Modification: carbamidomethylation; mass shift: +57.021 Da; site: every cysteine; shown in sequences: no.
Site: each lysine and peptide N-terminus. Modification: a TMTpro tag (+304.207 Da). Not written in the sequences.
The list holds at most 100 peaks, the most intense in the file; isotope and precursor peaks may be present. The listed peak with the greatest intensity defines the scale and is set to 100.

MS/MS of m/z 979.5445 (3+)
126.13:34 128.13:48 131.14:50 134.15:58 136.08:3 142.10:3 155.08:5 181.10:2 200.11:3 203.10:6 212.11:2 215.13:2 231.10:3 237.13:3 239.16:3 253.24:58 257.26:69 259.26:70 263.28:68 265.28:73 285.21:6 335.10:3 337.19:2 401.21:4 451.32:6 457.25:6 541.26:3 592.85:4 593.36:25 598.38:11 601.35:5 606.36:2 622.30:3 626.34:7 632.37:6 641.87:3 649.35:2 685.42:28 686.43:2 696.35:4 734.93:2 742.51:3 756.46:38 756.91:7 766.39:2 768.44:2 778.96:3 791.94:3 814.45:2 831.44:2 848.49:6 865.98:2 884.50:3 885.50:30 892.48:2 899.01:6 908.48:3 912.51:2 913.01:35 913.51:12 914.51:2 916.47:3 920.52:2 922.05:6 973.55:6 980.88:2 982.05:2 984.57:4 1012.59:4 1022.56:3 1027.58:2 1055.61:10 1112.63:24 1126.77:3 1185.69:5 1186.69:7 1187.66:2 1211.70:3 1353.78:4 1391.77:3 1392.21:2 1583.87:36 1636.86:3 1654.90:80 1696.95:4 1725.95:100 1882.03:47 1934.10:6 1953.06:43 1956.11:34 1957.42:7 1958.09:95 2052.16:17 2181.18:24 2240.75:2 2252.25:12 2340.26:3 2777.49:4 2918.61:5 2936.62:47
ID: RLAPITNDPTEAAAVGAVEASFK
Confidence: firm, 99%
Also possible: none
Mods: only the fixed ones; Chemical formula: C118[13C]14H216N30[15N]4O40; Share of listed intensity explained: 57%; Bond coverage: 14 of 22; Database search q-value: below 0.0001
Assigned peaks:
  451.32 y1
  598.38 y2
  685.42 y3
  756.46 y4
  885.50 y5
  984.57 y6
  1055.61 y7
  1112.63 y8
  1211.70 y9
  606.36 y9^2
  1353.78 y11
  1185.69 b8
  593.36 b8^2
  641.87 b9^2
  756.91 b11^2
  1583.87 b12
  1654.90 b13
  1725.95 b14
  913.01 b15^2
  1882.03 b16
  1953.06 b17
  2052.16 b18
  2181.18 b19
  2252.25 b20
  1636.86 y14-H2O
  973.55 p-H2O^3
  2936.62 p
  203.10 internal-TE-CO
  231.10 internal-TE
  541.26 internal-PITND
  126.13 reporter ion
  128.13 reporter ion
  131.14 reporter ion
  134.15 reporter ion
  686.43 y3 iso1
  913.51 b15^2 iso1
  1186.69 b8 iso1

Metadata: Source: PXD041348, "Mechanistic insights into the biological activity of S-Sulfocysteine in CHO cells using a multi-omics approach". Species sampled: Cricetulus griseus. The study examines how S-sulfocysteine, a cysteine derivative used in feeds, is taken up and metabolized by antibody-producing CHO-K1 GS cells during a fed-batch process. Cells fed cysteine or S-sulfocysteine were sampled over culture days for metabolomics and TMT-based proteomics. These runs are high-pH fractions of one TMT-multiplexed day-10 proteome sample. Experimental condition: run type: fraction series; strain: CHO-K1 GS; material: cells; extract: tryptic peptides, high pH reversed-phase fraction; fraction: fraction 4. The protein sample was treated with trypsin for digestion. Source instrument: timsTOF Pro.